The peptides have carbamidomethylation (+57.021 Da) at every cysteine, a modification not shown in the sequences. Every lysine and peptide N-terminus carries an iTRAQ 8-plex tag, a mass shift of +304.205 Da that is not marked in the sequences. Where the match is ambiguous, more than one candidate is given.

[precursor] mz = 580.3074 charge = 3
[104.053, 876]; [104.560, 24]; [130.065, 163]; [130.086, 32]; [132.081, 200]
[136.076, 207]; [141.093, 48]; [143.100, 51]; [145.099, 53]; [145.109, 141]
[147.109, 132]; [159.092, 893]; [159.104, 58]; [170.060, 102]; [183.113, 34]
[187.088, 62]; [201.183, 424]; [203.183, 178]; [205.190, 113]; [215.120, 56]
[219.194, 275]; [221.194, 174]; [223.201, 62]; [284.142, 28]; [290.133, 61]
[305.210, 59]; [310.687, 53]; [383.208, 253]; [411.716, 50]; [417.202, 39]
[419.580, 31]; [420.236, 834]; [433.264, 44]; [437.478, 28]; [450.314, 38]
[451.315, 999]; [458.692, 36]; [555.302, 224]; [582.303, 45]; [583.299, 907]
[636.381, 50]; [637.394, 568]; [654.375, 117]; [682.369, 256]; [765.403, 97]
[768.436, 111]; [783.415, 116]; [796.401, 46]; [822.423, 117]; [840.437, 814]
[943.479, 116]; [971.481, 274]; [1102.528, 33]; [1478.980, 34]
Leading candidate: DYVTGMMWK (confidence 0.99)
Modified residues: only the fixed ones | Elemental formula: C65[13C]14H123N17[15N]2O20S2 | Cleavages seen: 8 of 8 | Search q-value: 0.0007 | Neutral mass: 1737.900 Da | Stretches of unproven order: none
Fragment assignments: imm M = 104.053; imm Y = 136.076; imm W = 159.092; intact tag = 305.210; y2-NH3++ = 310.687; b1+ = 420.236; y1+ = 451.315; a2+ = 555.302; b2+ = 583.299; y2+ = 637.394; a3+ = 654.375; b3+ = 682.369; b4-H2O+ = 765.403; y3+ = 768.436; b4+ = 783.415; b5-H2O+ = 822.423; b5+ = 840.437; a6+ = 943.479; b6+ = 971.481; b7+ = 1102.528

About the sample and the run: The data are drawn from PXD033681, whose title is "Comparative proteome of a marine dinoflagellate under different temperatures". The origin of the sample is Prorocentrum donghaiense. Recorded for this sample: material: cells; medium: K medium in filtered seawater (30 psu); itraq mix: 19, 22, 25 and 28 °C, two biological replicates each. The digestion used trypsin. Acquisition details: instrument Q Exactive, fragmentation HCD.